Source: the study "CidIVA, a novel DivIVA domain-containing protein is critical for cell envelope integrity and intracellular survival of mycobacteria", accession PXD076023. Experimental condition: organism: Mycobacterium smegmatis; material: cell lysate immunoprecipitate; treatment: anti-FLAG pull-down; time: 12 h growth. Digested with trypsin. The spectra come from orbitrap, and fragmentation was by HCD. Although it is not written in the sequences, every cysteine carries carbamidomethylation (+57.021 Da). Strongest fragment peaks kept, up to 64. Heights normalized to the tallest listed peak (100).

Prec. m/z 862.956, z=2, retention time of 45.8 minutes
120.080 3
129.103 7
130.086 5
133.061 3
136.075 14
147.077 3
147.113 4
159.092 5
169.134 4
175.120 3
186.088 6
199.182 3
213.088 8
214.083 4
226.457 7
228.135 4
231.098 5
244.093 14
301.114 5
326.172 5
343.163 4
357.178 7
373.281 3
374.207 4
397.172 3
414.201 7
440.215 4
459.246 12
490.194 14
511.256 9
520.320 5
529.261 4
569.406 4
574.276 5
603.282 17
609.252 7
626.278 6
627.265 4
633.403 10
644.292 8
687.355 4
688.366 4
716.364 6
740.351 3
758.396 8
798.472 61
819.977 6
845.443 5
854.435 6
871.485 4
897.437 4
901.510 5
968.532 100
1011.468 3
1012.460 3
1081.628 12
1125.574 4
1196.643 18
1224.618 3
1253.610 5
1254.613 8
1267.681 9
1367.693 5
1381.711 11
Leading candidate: ETLNADIPLAIDHFR (99%)
Mods: none
Molecular formula: C77H121N21O24
Monoisotopic mass: 1723.8893 Da
Bonds covered: 12 of 14
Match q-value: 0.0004
Stretches of unproven order: E1-T2, H13-F14
Identified fragments: {"y8+": 968.532, "y10+": 1196.643, "y3+": 459.246, "y9+": 1081.628, "y12+": 1381.711, "b5-H2O+": 511.256, "y11+": 1267.681, "b2-H2O+": 213.088, "b6+": 644.292, "y6+": 758.396, "internal LNAD": 414.201, "internal NA": 186.088, "b6-H2O+": 626.278, "b8+": 854.435, "y4+": 574.276, "internal NAD": 301.114, "b3-H2O+": 326.172, "b2+": 231.098, "b5+": 529.261, "b4-H2O+": 440.215, "y7+": 871.485, "internal LN": 228.135, "y5+": 687.355, "b6-NH3+": 627.265, "b7-NH3+": 740.351, "imm F": 120.080, "y1+": 175.120}